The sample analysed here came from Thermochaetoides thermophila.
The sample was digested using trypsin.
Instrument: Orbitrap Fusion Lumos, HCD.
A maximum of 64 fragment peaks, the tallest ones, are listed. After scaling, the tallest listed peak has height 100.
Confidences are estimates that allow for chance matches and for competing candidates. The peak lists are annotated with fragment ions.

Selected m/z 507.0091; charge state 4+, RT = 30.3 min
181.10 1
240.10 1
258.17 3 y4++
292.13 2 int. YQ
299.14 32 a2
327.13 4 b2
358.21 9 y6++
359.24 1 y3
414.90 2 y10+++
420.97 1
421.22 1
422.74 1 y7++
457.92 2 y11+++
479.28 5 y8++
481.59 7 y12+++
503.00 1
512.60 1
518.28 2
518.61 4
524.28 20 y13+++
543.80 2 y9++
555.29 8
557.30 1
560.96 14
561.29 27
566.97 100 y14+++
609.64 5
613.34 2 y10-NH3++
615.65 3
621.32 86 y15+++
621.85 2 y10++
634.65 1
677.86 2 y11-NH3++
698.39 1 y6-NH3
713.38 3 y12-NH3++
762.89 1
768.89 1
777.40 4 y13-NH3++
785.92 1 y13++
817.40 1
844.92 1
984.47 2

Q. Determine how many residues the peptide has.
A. The peptide is 16 residues long.

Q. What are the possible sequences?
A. YYQQAERELEAERLAR - high

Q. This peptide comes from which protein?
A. NADH-ubiquinone oxidoreductase-like protein (CTHT_0011100, G0S0S8, Chaetomium thermophilum), residues 171 to 186.

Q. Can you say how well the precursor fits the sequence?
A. Theory gives m/z 507.0092; the error is then -0.1 ppm.

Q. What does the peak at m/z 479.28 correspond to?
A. The annotation at m/z 479.28 is y8++, which stands for the last 8 residues (LEAERLAR), charge 2+.

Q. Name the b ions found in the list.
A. b2.